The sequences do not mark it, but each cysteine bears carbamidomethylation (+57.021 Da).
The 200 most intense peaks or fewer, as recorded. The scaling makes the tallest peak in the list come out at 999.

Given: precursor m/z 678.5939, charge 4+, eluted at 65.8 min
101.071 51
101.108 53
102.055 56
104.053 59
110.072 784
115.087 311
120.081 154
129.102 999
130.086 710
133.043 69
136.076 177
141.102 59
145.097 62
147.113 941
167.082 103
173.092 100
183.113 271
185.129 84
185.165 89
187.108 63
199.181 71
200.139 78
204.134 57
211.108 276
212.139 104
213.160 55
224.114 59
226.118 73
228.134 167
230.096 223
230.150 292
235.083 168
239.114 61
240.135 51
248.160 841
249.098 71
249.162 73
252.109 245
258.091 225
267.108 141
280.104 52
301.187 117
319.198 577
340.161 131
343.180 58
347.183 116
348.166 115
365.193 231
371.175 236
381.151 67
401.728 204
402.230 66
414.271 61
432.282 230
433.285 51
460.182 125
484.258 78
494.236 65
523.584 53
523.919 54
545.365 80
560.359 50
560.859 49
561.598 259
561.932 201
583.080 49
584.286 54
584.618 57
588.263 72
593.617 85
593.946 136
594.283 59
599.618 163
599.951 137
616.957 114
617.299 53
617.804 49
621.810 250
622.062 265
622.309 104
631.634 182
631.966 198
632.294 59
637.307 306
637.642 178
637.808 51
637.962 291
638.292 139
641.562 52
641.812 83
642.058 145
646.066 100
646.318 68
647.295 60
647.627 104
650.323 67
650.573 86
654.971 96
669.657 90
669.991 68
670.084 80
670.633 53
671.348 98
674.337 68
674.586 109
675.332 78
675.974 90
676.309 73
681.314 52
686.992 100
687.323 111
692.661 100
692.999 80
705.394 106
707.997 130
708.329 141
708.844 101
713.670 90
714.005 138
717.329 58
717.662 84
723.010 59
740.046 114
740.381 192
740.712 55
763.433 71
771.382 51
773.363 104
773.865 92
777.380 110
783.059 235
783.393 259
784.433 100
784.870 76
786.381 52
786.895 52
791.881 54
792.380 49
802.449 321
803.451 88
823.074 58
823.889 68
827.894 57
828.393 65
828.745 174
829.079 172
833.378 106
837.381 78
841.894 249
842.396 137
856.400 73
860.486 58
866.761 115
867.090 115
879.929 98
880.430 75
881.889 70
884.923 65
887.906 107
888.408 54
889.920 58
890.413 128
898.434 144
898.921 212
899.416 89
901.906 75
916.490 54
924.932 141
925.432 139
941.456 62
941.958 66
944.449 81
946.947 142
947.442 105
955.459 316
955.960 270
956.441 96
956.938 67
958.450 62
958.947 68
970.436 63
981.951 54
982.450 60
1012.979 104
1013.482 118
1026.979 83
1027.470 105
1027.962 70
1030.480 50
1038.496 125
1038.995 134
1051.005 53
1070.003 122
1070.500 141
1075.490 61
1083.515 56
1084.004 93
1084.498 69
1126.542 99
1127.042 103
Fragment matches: [(101.071, "imm(Q)"), (101.108, "imm(K)"), (102.055, "imm(E)"), (104.053, "imm(M)"), (110.072, "imm(H)"), (129.102, "y1-H2O+"), (130.086, "y1-NH3+"), (133.043, "imm(C(cam))"), (136.076, "imm(Y)"), (145.097, "int(AT-CO)"), (147.113, "y1+"), (173.092, "int(AT)"), (185.129, "int(IA)"), (200.139, "a2+"), (211.108, "b2-NH3+"), (224.114, "int(NH-CO)"), (226.118, "int(PQ)"), (228.134, "b2+"), (230.096, "int(PC-CO)"), (230.150, "y2-H2O+"), (239.114, "int(HE-CO)"), (248.160, "y2+"), (249.098, "int(HE-H2O)"), (249.162, "y2+ isotope"), (252.109, "int(NH)"), (258.091, "int(PC)"), (267.108, "int(HE)"), (301.187, "y3-H2O+"), (319.198, "y3+"), (340.161, "int(PQN)"), (347.183, "b3-H2O+"), (348.166, "b3-NH3+"), (365.193, "b3+"), (371.175, "int(PCI)"), (381.151, "int(NHE)"), (401.728, "y7++"), (402.230, "y7++ isotope"), (414.271, "y4-H2O+"), (432.282, "y4+"), (433.285, "y4+ isotope"), (484.258, "int(PCII)"), (494.236, "b4+"), (545.365, "y5+"), (621.810, "y21++++"), (622.062, "y21++++ isotope"), (622.309, "y21++++ 2nd isotope"), (637.307, "b16+++"), (637.642, "b16+++ isotope"), (650.323, "y22++++"), (650.573, "y22++++ isotope"), (669.657, "b17+++"), (669.991, "b17+++ isotope"), (674.337, "prec-NH3++++"), (674.586, "prec-NH3++++ isotope"), (705.394, "y6+"), (740.046, "y19+++"), (740.381, "y19+++ isotope"), (740.712, "y19+++ 2nd isotope"), (783.059, "y20+++"), (783.393, "y20+++ isotope"), (784.433, "y7-H2O+"), (802.449, "y7+"), (803.451, "y7+ isotope"), (828.745, "y21+++"), (829.079, "y21+++ isotope"), (866.761, "y22+++"), (867.090, "y22+++ isotope"), (889.920, "b15-NH3++"), (898.434, "b15++"), (916.490, "y8+"), (946.947, "b16-NH3++"), (947.442, "b16-NH3++ isotope"), (955.459, "b16++"), (955.960, "b16++ isotope"), (1075.490, "b18-NH3++"), (1084.004, "b18++"), (1084.498, "b18++ isotope")]
Top candidate: INHEGEVNRARYMPQNPCIIATK
Reliability: very strong, 99%
PTMs: only the fixed ones
Elemental formula: C115H187N37O35S2
Theoretical neutral mass: 2710.3432 Da
Error: +1.2 ppm
Explained intensity: 55%
Backbone bonds with an ion: 12 of 22
Source protein: Histone-binding protein RBBP4 (Rbbp4, Q60972)
Observed mass: 2710.346 Da

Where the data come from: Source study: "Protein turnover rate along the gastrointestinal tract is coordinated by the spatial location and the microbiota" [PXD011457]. Organism: Mus musculus. Recorded for this sample: fraction: SAX fraction pH 11. The sample was digested using trypsin. Fragmentation technique: HCD.